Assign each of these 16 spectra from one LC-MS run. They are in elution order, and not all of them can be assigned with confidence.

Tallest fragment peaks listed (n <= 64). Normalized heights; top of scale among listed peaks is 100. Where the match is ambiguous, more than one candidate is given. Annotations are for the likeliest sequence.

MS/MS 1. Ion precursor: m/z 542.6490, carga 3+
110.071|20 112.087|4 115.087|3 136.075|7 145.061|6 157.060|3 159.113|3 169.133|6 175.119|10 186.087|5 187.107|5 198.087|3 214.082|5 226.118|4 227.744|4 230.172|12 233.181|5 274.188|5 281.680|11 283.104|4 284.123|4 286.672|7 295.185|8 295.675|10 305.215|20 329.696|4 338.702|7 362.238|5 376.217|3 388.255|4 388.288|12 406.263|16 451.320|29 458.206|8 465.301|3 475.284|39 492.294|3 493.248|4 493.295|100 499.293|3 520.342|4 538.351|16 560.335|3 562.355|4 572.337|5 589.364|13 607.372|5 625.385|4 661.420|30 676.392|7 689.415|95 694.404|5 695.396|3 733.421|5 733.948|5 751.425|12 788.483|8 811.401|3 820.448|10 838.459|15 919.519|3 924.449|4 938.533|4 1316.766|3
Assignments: y1+ (451.320), y2+ (538.351), y3+ (625.385), y4+ (694.404), y5+ (751.425), y5++ (376.217), y6+ (838.459), b1+ (406.263), b2+ (493.295), b4+ (689.415), b5+ (788.483), y2-H2O+ (520.342), y3-H2O+ (607.372), y4-H2O+ (676.392), y4-H2O++ (338.702), y5-H2O+ (733.421), y6-H2O+ (820.448), y7-H2O+ (919.519), b2-H2O+ (475.284), b3-H2O+ (572.337), a2+ (465.301), a3+ (562.355), a4+ (661.420), SG internal (145.061), S[Dehydrated]S internal (157.060), VS-CO internal (159.113), VS internal (187.107), SGS[Dehydrated] internal (214.082), whole tag (305.215)
Proposed sequence: [TMTpro]-TSPVVSGS[Dehydrated]SSK[TMTpro]
ID confidence: low
Close rivals: [TMTpro]-TSPVVSGSS[Dehydrated]SK[TMTpro] [low]

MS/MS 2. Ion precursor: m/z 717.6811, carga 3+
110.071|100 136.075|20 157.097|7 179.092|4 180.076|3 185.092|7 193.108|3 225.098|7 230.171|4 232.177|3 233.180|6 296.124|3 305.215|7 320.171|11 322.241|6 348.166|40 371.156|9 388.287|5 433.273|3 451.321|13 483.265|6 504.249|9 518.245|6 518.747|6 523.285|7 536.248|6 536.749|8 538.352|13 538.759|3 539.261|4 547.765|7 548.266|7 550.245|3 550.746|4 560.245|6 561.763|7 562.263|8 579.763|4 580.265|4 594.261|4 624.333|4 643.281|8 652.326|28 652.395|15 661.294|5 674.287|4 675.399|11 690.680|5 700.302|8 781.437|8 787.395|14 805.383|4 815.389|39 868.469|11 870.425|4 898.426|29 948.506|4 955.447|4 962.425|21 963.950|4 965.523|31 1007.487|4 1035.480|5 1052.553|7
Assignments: y1+ (451.321), y2+ (538.352), y3+ (652.395), y4+ (781.437), y5+ (868.469), y6+ (965.523), y6++ (483.265), y7+ (1052.553), b1+ (523.285), b2+ (652.326), b3+ (815.389), b4+ (962.425), b5++ (550.245), b4-CH4SO+ (898.426), b5-CH4SO+ (1035.480), a2+ (624.333), a3+ (787.395), SP-CO internal (157.097), SP internal (185.092), HS internal (225.098), H immonium (110.071), Y immonium (136.075), whole tag (305.215), b5++ 13C (550.746)
Proposed sequence: [TMTpro]-W[Dioxidation]EYM[Oxidation]HSPSENSK[TMTpro]
ID confidence: fairly high

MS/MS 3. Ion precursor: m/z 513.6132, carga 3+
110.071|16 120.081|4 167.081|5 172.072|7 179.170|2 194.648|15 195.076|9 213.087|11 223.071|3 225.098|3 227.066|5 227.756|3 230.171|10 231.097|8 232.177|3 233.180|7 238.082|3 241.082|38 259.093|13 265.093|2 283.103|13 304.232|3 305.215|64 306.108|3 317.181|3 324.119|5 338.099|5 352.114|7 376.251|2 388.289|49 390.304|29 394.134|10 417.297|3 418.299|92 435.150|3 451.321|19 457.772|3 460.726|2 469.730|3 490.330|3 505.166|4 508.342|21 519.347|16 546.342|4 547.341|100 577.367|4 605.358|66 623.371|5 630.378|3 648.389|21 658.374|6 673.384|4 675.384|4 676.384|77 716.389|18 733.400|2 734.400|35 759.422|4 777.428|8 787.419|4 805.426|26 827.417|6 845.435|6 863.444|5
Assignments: y1+ (451.321), y2+ (508.342), y3+ (605.358), y4+ (734.400), y5+ (863.444), b1+ (418.299), b2+ (547.341), b3+ (676.384), b4+ (805.426), y2-H2O+ (490.330), y4-H2O+ (716.389), y5-H2O+ (845.435), b3-H2O+ (658.374), b4-H2O+ (787.419), a1+ (390.304), a2+ (519.347), a3+ (648.389), a4+ (777.428), ED[Dehydrated] internal (227.066), EE-CO internal (231.097), EE-H2O internal (241.082), EE internal (259.093), whole tag (305.215)
Proposed sequence: [TMTpro]-LEEEED[Dehydrated]GK[TMTpro]
ID confidence: medium
Close rivals: [TMTpro]-LEEEE[Dehydrated]DGK[TMTpro] [very low]

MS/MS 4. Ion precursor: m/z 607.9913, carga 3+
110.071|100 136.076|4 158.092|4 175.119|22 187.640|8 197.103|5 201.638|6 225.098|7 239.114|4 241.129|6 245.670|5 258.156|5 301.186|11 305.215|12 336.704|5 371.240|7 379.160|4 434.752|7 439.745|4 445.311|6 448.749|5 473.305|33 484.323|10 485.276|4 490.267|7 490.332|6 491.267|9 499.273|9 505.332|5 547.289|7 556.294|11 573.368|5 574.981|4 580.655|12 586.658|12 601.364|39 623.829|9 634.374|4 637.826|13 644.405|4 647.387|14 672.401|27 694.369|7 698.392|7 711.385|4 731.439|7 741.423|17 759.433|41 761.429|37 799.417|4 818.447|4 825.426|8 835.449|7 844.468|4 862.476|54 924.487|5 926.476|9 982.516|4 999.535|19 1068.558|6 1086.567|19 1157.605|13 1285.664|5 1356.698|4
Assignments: y1+ (175.119), y5+ (711.385), y6+ (825.426), y7+ (926.476), b2+ (473.305), b3+ (601.364), b4+ (672.401), b5+ (759.433), b6++ (448.749), b7++ (499.273), b8++ (556.294), b9++ (637.826), b10++ (694.369), y1-NH3+ (158.092), y2-CH4SO+ (258.156), y3-CH4SO+ (371.240), y4-CH4SO+ (484.323), y5-CH4SO+ (647.387), y6-CH4SO+ (761.429), y7-CH4SO+ (862.476), y8-CH4SO+ (999.535), y9-CH4SO+ (1086.567), y10-CH4SO+ (1157.605), y11-CH4SO+ (1285.664), y12-CH4SO+ (1356.698), b5-H2O+ (741.423), b6-H2O++ (439.745), b7-H2O++ (490.267), b8-H2O++ (547.289), a2+ (445.311), a3+ (573.368), a4+ (644.405), a5+ (731.439), p-CH4SO+++ (586.658), SH-CO internal (197.103), SH internal (225.098), HT internal (239.114), TNY internal (379.160), H immonium (110.071), Y immonium (136.076), whole tag (305.215)
Proposed sequence: [TMTpro]-PAQASHTNYLLM[Oxidation]R
ID confidence: high

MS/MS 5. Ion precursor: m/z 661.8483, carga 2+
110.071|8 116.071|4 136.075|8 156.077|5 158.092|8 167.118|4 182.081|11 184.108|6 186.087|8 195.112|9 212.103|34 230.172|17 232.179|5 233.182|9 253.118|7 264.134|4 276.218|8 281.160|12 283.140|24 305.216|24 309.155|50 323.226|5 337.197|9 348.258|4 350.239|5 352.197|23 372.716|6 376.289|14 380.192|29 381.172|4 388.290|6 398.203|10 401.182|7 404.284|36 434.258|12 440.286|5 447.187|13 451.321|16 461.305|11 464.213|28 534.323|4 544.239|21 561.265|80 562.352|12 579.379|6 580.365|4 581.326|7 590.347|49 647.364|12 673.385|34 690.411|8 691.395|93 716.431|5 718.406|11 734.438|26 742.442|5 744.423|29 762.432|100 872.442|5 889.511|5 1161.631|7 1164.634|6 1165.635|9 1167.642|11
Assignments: y1+ (182.081), y2+ (253.118), y4+ (464.213), y5+ (561.265), b1+ (404.284), b2+ (461.305), b3+ (590.347), b4+ (691.395), b5+ (762.432), y4-NH3+ (447.187), y5-NH3+ (544.239), b4-H2O+ (673.385), b5-H2O+ (744.423), a1+ (376.289), a3+ (562.352), a5+ (734.438), NA-CO internal (158.092), PP-CO internal (167.118), PN-CO internal (184.108), NA internal (186.087), PP internal (195.112), PN internal (212.103), PNA internal (283.140), PPN internal (309.155), APPN internal (380.192), Y immonium (136.075), whole tag (305.216)
Proposed sequence: [TMTpro]-VGETAPPNAY
ID confidence: high

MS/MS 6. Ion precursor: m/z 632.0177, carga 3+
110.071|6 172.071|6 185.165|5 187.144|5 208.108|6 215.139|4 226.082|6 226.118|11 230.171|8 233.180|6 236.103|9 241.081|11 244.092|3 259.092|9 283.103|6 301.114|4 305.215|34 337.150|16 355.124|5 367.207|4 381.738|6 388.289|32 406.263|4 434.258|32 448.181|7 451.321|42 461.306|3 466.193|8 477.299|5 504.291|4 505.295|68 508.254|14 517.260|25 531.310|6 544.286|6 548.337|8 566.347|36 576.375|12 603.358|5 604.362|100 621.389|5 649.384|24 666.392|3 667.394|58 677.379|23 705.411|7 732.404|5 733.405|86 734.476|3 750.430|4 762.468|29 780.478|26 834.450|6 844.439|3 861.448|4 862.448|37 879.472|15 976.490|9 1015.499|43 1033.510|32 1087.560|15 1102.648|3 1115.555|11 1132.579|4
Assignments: y1+ (451.321), y2+ (566.347), y3+ (649.384), y4+ (762.468), y4++ (381.738), b1+ (434.258), b2+ (505.295), b3+ (604.362), b4+ (733.405), b5+ (862.448), b6+ (976.490), b7+ (1033.510), b8+ (1132.579), y2-H2O+ (548.337), b5-H2O+ (844.439), b7-H2O+ (1015.499), b8-NH3+ (1115.555), a1+ (406.263), a2+ (477.299), a4+ (705.411), a5+ (834.450), NG internal (172.071), EN-H2O internal (226.082), EE-H2O internal (241.081), EN internal (244.092), EE internal (259.092), ENG-H2O internal (283.103), ENG internal (301.114), whole tag (305.215)
Proposed sequence: [TMTpro]-EAVEENGVIT[Dehydrated]DK[TMTpro]
ID confidence: low

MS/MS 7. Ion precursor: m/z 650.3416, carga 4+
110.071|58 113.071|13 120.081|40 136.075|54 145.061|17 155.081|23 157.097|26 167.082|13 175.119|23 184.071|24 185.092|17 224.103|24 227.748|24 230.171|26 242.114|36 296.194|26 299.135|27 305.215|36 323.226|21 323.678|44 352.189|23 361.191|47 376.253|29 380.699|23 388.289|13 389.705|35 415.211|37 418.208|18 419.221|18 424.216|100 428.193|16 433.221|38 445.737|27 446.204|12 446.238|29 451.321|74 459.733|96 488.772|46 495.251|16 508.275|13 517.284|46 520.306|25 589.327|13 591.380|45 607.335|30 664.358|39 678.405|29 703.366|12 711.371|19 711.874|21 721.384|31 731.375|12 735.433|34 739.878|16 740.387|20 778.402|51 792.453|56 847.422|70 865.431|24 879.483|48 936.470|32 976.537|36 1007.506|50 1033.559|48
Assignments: y1+ (451.321), y3+ (591.380), y3++ (296.194), y4+ (678.405), y5+ (735.433), y6+ (792.453), y7+ (879.483), y8+ (976.537), y8++ (488.772), y9+ (1033.559), y9++ (517.284), y13++ (711.371), y14++ (739.878), b1+ (376.253), b3+ (520.306), b4+ (607.335), b5+ (664.358), b6+ (721.384), b7+ (778.402), b8+ (865.431), b9+ (936.470), b10+ (1007.506), y9-H2O++ (508.275), y14-NH3++ (731.375), b4-H2O+ (589.327), b6-H2O+ (703.366), b8-H2O+ (847.422), SG internal (145.061), GP internal (155.081), PS-CO internal (157.097), PS-H2O internal (167.082), PS internal (185.092), GPS-H2O internal (224.103), GPS internal (242.114), GPSG internal (299.135), PSGFG internal (446.204), F immonium (120.081), whole tag (305.215), y13++ 13C (711.874), y14++ 13C (740.387)
Proposed sequence: [TMTpro]-ASGSGGGSAALGPSGFGPSGGSGT[Dehydrated]K[TMTpro]
ID confidence: fairly high

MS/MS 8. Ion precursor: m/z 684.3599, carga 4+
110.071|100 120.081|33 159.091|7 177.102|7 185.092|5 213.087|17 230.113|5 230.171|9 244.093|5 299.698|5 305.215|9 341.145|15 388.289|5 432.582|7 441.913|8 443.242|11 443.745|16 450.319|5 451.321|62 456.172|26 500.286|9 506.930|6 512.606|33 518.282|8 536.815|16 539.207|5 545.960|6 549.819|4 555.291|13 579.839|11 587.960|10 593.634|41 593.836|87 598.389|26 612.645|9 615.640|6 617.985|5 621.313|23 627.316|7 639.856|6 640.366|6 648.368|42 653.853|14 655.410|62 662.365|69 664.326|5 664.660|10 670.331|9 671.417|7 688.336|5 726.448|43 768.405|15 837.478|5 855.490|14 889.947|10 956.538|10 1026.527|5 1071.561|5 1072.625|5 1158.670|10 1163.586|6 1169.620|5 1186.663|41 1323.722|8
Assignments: y1+ (451.321), y2+ (598.389), y2++ (299.698), y3+ (655.410), y4+ (726.448), y5+ (855.490), y6+ (956.538), y7+ (1071.561), b6+ (1072.625), b6++ (536.815), b7+ (1186.663), b7++ (593.836), b8+ (1323.722), b8++ (662.365), b8+++ (441.913), b10++ (768.405), b10+++ (512.606), b11+++ (555.291), b12++ (889.947), b12+++ (593.634), b13+++ (627.316), b14+++ (670.331), y5-H2O+ (837.478), b3-NH3+ (671.417), b8-NH3++ (653.853), a7+ (1158.670), PD-CO internal (185.092), PD internal (213.087), DQ internal (244.093), PDQ internal (341.145), PDQD internal (456.172), H immonium (110.071), F immonium (120.081), W immonium (159.091), whole tag (305.215)
Proposed sequence: [TMTpro]-RLNPTWNHPDQDTEAGFK[TMTpro]
ID confidence: high

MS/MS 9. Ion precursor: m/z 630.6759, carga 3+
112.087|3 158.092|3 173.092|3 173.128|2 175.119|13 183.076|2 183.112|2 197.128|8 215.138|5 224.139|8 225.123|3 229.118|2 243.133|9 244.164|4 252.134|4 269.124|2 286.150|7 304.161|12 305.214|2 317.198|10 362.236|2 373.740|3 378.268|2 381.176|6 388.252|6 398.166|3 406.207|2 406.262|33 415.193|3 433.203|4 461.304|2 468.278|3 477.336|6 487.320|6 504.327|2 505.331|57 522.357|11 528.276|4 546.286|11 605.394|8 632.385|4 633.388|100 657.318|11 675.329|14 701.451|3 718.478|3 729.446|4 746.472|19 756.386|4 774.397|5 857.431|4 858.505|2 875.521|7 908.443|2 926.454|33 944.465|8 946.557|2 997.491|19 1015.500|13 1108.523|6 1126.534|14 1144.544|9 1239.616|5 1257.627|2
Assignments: y1+ (175.119), y2+ (304.161), y3+ (433.203), y4+ (546.286), y5+ (675.329), y6+ (774.397), y7+ (857.431), y8+ (944.465), y9+ (1015.500), y10+ (1144.544), y11+ (1257.627), b1+ (406.262), b2+ (505.331), b3+ (633.388), b4+ (746.472), b5+ (875.521), b6+ (946.557), y1-NH3+ (158.092), y2-H2O+ (286.150), y3-H2O+ (415.193), y4-H2O+ (528.276), y5-H2O+ (657.318), y6-H2O+ (756.386), y8-H2O+ (926.454), y9-H2O+ (997.491), y10-H2O+ (1126.534), y11-H2O+ (1239.616), b2-H2O+ (487.320), b4-NH3+ (729.446), a1+ (378.268), a2+ (477.336), a3+ (605.394), a4+ (718.478), T[Dehydrated]V internal (183.112), IE-CO internal (215.138), IE-H2O internal (225.123), VE internal (229.118), IE internal (243.133), R-NH3 immonium (112.087), whole tag (305.214)
Proposed sequence: [TMTpro]-TVQIEAST[Dehydrated]VEIEER
ID confidence: medium

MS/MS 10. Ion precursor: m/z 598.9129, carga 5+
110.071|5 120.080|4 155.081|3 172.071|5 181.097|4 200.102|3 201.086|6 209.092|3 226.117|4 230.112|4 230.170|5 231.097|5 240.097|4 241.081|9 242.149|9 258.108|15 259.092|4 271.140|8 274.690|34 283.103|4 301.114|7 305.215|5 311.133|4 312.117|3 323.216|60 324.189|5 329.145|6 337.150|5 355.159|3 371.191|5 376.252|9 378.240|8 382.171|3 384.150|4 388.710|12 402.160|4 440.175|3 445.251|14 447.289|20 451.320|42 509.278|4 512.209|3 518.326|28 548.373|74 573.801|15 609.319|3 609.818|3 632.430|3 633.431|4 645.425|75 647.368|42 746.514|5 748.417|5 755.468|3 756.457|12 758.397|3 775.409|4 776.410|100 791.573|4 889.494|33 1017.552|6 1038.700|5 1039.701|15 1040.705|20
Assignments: y1+ (451.320), y2+ (548.373), y2++ (274.690), y3+ (645.425), y3++ (323.216), b1+ (376.252), b2+ (447.289), b3+ (518.326), b4+ (647.368), b5+ (776.410), b6+ (889.494), b7+ (1017.552), y4-NH3+ (756.457), b5-H2O+ (758.397), a5+ (748.417), NG internal (172.071), AAG internal (200.102), AE internal (201.086), QP internal (226.117), GAT internal (230.112), TE internal (231.097), QE-H2O internal (240.097), EE-H2O internal (241.081), LQ internal (242.149), QE internal (258.108), EE internal (259.092), NGV internal (271.140), ENG-H2O internal (283.103), ENG internal (301.114), QEA-H2O internal (311.133), QEA internal (329.145), ELQ internal (371.191), TENG internal (402.160), whole tag (305.215)
Proposed sequence: [TMTpro]-AAAEELQEAAGAGDGATENGVQPPK[TMTpro] with an M+1 precursor
ID confidence: medium
Close rivals: [TMTpro]-AAAEELQEAAGAGDGATEN[Deamidated]GVQPPK[TMTpro] [very low]

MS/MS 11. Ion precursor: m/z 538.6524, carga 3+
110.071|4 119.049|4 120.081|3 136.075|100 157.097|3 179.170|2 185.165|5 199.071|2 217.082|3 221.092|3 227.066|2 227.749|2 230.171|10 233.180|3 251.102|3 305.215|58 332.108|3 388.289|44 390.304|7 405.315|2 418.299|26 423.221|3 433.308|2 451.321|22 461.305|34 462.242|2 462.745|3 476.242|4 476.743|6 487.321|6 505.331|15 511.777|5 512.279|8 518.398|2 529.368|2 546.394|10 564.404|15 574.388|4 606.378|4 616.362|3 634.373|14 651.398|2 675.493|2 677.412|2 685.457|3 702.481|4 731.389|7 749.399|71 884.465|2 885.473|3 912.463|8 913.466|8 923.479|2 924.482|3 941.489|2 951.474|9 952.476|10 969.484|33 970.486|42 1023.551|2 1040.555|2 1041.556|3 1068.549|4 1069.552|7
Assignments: -
Proposed sequence: none found

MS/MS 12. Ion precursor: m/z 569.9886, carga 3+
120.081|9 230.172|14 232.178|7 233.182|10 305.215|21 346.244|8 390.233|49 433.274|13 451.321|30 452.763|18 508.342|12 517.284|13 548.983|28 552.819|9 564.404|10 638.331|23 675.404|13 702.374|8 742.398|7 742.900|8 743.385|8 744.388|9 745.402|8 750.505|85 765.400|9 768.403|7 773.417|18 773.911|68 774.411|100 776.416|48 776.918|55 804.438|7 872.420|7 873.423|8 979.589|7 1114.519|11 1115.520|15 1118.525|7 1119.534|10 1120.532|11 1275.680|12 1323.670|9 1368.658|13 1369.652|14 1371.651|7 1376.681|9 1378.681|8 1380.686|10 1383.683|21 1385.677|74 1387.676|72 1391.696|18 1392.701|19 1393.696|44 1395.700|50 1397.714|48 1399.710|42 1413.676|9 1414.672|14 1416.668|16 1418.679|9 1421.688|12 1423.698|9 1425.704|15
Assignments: -
Proposed sequence: unidentified

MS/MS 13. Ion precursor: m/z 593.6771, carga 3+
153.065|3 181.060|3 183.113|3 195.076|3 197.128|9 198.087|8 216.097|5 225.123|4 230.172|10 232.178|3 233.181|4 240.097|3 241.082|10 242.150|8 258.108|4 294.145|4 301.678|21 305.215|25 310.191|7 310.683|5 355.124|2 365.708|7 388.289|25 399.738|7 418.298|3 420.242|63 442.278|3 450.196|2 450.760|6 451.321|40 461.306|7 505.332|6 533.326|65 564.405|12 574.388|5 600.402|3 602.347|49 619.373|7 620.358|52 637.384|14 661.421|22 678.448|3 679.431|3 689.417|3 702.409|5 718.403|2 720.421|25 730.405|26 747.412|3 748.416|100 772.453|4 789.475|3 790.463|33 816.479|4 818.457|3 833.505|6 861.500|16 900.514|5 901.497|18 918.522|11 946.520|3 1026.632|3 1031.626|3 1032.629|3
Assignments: y1+ (451.321), y2+ (564.405), y3+ (661.421), y4+ (790.463), y5+ (918.522), b1+ (420.242), b2+ (533.326), b3+ (620.358), b4+ (748.416), b5+ (861.500), y4-H2O+ (772.453), y5-H2O+ (900.514), y5-NH3+ (901.497), y5-H2O++ (450.760), b3-H2O+ (602.347), b4-H2O+ (730.405), a2+ (505.332), a4+ (720.421), a5+ (833.505), SQ-H2O internal (198.087), SQ internal (216.097), QE-H2O internal (240.097), QL internal (242.150), QE internal (258.108), QEN[Ammonia-loss] internal (355.124), whole tag (305.215)
Proposed sequence: [TMTpro]-DLSQLQEN[Ammonia-loss]LK[TMTpro]
ID confidence: medium

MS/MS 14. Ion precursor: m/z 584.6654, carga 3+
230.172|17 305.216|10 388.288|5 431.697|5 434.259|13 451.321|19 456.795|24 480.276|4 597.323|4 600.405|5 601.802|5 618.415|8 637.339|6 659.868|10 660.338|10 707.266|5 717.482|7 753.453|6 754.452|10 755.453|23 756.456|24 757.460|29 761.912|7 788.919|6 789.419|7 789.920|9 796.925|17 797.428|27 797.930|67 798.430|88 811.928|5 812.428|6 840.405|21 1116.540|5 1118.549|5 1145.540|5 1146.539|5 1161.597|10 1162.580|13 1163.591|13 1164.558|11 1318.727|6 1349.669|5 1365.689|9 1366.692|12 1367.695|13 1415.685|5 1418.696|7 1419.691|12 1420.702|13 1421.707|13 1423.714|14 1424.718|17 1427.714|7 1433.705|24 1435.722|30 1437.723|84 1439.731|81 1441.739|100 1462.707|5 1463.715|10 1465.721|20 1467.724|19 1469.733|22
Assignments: -
Proposed sequence: unknown

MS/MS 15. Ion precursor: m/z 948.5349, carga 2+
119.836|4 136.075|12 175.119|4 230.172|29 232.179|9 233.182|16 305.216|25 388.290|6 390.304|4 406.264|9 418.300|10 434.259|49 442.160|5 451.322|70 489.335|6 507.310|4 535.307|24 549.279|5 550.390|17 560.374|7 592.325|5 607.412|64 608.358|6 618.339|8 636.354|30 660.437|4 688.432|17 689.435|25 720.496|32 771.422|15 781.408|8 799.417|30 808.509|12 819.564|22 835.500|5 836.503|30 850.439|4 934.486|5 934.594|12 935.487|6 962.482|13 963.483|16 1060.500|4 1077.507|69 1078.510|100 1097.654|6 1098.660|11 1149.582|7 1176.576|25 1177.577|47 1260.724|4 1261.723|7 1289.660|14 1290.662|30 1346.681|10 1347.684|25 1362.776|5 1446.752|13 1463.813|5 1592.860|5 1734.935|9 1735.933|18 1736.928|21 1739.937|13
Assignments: y1+ (451.322), y2+ (550.390), y3+ (607.412), y4+ (720.496), y5+ (819.564), y6+ (934.594), y7+ (1097.654), y8+ (1260.724), b1+ (434.259), b2+ (535.307), b3+ (636.354), b4+ (799.417), b5+ (962.482), b6+ (1077.507), b7+ (1176.576), b8+ (1289.660), b9+ (1346.681), b3-H2O+ (618.339), b4-H2O+ (781.408), a1+ (406.264), a2+ (507.310), a3+ (608.358), a4+ (771.422), a5+ (934.486), YYD internal (442.160), Y immonium (136.075), whole tag (305.216), a5+ 13C (935.487)
Proposed sequence: [TMTpro]-ETTYYDVLGVK[TMTpro]
ID confidence: high

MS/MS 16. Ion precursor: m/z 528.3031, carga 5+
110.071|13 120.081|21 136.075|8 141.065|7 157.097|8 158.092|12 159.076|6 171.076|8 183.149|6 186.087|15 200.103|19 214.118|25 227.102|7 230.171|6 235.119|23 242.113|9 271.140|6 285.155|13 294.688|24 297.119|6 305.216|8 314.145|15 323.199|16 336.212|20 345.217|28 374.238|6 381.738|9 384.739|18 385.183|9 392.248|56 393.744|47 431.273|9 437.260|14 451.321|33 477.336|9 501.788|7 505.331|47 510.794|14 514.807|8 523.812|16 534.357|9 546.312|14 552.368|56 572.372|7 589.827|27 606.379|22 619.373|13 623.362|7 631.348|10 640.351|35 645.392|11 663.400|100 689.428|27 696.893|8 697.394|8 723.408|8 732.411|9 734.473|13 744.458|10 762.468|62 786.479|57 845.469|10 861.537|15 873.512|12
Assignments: y1+ (451.321), y2+ (552.368), y3+ (689.428), y3++ (345.217), y4+ (786.479), y4++ (393.744), y5+ (873.512), y5++ (437.260), y6++ (510.794), y7++ (546.312), y8++ (589.827), y9++ (640.351), y10++ (696.893), y11++ (732.411), b1+ (392.248), b2+ (505.331), b3+ (606.379), b4+ (663.400), b5+ (762.468), b6+ (861.537), y2-H2O+ (534.357), y3-H2O++ (336.212), y4-H2O++ (384.739), y6-H2O++ (501.788), y9-H2O++ (631.348), y11-H2O++ (723.408), b4-H2O+ (645.392), b5-H2O+ (744.458), a2+ (477.336), a5+ (734.473), TG-H2O internal (141.065), GV internal (157.097), NA-CO internal (158.092), TG internal (159.076), NA internal (186.087), AQ internal (200.103), VN internal (214.118), PH internal (235.119), AQA internal (271.140), VNA internal (285.155), NAQ internal (314.145), NAQA internal (385.183), H immonium (110.071), F immonium (120.081), whole tag (305.216), y10++ 13C (697.394)
Proposed sequence: [TMTpro]-SLTGVVNAQALTSAFSPHTK[TMTpro]
ID confidence: high

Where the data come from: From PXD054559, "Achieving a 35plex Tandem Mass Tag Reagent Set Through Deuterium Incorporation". The sample comes from Homo sapiens. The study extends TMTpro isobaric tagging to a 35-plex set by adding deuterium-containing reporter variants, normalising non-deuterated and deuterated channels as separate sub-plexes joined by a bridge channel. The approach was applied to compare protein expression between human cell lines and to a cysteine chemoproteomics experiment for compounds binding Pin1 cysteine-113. Cell lysis in 8 M urea/EPPS, reduction (TCEP), alkylation (iodoacetamide), chloroform-methanol precipitation, Lys-C/trypsin digestion, TMTpro/TMTproD labelling with bridge channel, pooling, Sep-Pak desalting; Orbitrap Exploris 480 / Eclipse LC-MS/MS. Experimental condition: material: cells. Digestion: trypsin. MS/MS fragmentation: HCD.